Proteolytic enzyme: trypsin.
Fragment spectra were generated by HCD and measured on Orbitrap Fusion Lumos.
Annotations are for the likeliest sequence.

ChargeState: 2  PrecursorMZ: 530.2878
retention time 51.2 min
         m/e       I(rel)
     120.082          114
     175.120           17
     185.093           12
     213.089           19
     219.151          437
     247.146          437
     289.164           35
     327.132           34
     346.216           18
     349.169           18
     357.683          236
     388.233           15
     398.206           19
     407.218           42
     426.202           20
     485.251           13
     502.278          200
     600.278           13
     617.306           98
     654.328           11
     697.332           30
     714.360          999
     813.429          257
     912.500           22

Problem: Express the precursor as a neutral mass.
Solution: 1058.561 Da, which is the difference m/z − 1.00728 multiplied by 2.

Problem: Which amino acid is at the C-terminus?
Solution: That is arginine (R).

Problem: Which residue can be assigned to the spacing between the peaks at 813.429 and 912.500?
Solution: The residue mass of valine (V) is 99.068, which matches the gap of 99.071.

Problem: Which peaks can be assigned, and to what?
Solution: 120.082 immonium F; 175.120 y1; 185.093 internal PD-CO; 213.089 internal PD; 219.151 a2; 247.146 b2; 289.164 y3; 327.132 internal PDN; 346.216 b3; 349.169 y7-NH3^2; 357.683 y7^2; 388.233 y4; 407.218 y8^2; 426.202 internal VPDN; 485.251 y5-NH3; 502.278 y5; 600.278 y6-NH3; 617.306 y6; 654.328 b6-H2O; 697.332 y7-NH3; 714.360 y7; 813.429 y8; 912.500 y9

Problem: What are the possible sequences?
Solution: FVVPDNVGGR [confident]

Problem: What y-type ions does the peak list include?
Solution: y1, y3, y4, y5, y6, y7, y8 and y9.

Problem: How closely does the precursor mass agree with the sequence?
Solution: Taking 530.2827 as the calculated m/z, the error equals +9.6 ppm.

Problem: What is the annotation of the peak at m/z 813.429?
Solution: The peak at m/z 813.429 is assigned to y8, which represents the last 8 residues (VPDNVGGR), charge 1+.

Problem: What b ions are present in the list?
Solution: b2 and b3.